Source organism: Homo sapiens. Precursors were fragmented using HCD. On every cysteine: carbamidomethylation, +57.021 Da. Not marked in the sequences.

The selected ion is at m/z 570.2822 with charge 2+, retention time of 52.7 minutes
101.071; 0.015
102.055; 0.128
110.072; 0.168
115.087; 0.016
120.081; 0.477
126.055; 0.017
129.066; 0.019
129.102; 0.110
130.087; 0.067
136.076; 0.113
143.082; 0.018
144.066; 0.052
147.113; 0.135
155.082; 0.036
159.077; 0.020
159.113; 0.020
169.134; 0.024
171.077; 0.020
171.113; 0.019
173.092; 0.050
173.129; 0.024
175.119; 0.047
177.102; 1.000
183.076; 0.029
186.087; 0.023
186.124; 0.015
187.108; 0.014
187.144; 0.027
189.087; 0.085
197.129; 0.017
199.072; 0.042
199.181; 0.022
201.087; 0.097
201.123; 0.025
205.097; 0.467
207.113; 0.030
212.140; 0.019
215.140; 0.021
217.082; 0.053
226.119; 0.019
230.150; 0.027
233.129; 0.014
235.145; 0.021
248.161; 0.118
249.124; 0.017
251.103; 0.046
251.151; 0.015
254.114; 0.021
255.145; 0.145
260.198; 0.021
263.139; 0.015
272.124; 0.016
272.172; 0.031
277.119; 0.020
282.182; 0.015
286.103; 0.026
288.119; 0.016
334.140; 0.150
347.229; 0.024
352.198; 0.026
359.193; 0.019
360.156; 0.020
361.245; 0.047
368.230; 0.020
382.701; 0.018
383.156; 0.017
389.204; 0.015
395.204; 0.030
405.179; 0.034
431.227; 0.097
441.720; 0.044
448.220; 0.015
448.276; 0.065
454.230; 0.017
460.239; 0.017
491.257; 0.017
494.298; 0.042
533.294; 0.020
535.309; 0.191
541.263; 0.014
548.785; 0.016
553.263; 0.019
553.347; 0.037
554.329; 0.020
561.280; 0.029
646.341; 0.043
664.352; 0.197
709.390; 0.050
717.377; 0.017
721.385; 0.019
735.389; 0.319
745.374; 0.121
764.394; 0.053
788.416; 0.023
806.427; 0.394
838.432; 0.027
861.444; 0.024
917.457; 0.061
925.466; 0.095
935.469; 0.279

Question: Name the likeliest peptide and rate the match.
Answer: GFEAAESSLTK (prob. 0.99)

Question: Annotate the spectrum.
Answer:
| m/z | ion |
|---|---|
| 102.055 | immonium E |
| 115.087 | internal-AA-CO |
| 120.081 | immonium F |
| 129.102 | y1-H2O |
| 130.087 | y1-NH3 |
| 143.082 | internal-AA |
| 147.113 | y1 |
| 173.092 | internal-EA-CO |
| 173.129 | internal-SL-CO |
| 177.102 | a2 |
| 183.076 | internal-EA-H2O |
| 187.144 | internal-LT-CO |
| 189.087 | internal-ES-CO |
| 197.129 | internal-LT-H2O |
| 199.072 | internal-ES-H2O |
| 201.087 | internal-EA |
| 201.123 | internal-SL |
| 205.097 | b2 |
| 215.140 | internal-LT |
| 217.082 | internal-ES |
| 230.150 | y2-H2O |
| 248.161 | y2 |
| 249.124 | internal-FE-CO |
| 254.114 | internal-EAA-H2O |
| 272.124 | internal-EAA |
| 277.119 | internal-FE |
| 288.119 | internal-AES |
| 334.140 | b3 |
| 359.193 | y7-H2O++ |
| 361.245 | y3 |
| 389.204 | internal-SSLT |
| 395.204 | y8-NH3++ |
| 405.179 | b4 |
| 448.276 | y4 |
| 535.309 | y5 |
| 561.280 | parent-H2O++ |
| 646.341 | y6-H2O |
| 664.352 | y6 |
| 717.377 | y7-H2O |
| 735.389 | y7 |
| 788.416 | y8-H2O |
| 806.427 | y8 |
| 917.457 | y9-H2O |
| 935.469 | y9 |

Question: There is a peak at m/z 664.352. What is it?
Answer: m/z 664.352 is due to y6, that is, the last 6 residues (ESSLTK), charge 1+.

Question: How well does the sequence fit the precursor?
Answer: The calculated m/z comes out at 570.2826, for an error of -0.7 ppm.

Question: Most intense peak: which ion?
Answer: m/z 177.102 is assigned as a2, that is, the first 2 residues (GF), charge 1+, minus CO.

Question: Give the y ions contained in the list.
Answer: y1, y2, y3, y4, y5, y6, y7, y8 and y9.